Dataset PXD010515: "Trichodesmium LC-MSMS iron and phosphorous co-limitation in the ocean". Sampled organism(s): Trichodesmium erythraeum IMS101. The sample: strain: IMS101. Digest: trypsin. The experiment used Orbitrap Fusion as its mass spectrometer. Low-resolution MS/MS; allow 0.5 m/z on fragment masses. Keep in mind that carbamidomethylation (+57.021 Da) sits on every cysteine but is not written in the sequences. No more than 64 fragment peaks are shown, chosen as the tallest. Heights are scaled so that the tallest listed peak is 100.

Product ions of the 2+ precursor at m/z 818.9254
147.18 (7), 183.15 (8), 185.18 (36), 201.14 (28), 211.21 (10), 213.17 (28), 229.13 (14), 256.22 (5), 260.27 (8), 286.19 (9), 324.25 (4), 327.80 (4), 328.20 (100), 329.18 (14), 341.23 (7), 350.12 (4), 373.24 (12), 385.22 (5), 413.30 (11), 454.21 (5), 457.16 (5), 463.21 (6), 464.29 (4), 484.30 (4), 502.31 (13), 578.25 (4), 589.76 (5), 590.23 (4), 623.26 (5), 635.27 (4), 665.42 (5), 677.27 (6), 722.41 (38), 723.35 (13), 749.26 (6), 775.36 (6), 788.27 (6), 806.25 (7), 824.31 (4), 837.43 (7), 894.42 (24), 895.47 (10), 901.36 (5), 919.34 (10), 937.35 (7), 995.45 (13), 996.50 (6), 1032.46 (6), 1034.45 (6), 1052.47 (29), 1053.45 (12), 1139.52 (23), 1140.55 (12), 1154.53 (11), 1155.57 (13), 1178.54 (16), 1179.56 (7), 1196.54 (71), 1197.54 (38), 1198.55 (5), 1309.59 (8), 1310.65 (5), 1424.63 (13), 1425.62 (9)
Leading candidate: VLDIGSGTGDGYELLK
Certainty: 99%
Error: +0.4 ppm
Share of listed intensity explained: 70%
Backbone bonds with an ion: 14 of 15
Protein match: Methyltransferase type 12 (Tery_1776, Q114N9)
Location: 60-75
Taxon: Trichodesmium erythraeum
Stretches of unproven order: V1-L2
Peak assignments:
147.18 7 y1
183.15 8 none
185.18 36 a2
201.14 28 none
211.21 10 none
213.17 28 b2
229.13 14 none
256.22 5 none
260.27 8 y2
286.19 9 none
324.25 4 none
327.80 4 none
328.20 100 b3
329.18 14 none
341.23 7 none
350.12 4 none
373.24 12 y3
385.22 5 none
413.30 11 a4
454.21 5 none
457.16 5 none
463.21 6 none
464.29 4 none
484.30 4 y4-18
502.31 13 y4
578.25 4 none
589.76 5 y12-18^2+
590.23 4 none
623.26 5 none
635.27 4 none
665.42 5 y5
677.27 6 none
722.41 38 y6
723.35 13 y6 M+1
749.26 6 none
775.36 6 none
788.27 6 none
806.25 7 none
824.31 4 none
837.43 7 y7
894.42 24 y8
895.47 10 y8 M+1
901.36 5 none
919.34 10 none
937.35 7 none
995.45 13 y9
996.50 6 y9 M+1
1032.46 6 none
1034.45 6 y10-18
1052.47 29 y10
1053.45 12 y10 M+1
1139.52 23 y11
1140.55 12 y11 M+1
1154.53 11 none
1155.57 13 none
1178.54 16 y12-18
1179.56 7 none
1196.54 71 y12
1197.54 38 y12 M+1
1198.55 5 none
1309.59 8 y13
1310.65 5 y13 M+1
1424.63 13 y14
1425.62 9 y14 M+1